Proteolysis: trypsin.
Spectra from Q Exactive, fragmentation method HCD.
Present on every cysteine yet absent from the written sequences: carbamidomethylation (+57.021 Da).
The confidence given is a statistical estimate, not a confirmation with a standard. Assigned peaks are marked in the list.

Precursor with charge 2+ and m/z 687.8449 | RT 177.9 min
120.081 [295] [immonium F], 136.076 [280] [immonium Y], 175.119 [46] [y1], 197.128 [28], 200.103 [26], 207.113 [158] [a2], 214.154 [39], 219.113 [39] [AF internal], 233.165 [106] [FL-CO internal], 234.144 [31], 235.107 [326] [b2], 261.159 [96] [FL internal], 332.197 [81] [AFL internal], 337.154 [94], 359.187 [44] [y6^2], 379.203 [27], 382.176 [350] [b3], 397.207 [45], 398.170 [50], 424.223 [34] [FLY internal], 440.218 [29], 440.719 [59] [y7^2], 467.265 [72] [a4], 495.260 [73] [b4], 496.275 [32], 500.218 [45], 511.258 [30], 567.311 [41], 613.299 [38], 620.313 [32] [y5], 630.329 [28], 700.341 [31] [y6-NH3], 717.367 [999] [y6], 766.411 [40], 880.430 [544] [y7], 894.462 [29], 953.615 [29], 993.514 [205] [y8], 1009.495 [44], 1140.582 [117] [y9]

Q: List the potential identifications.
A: YAFLYPTGWTR, firm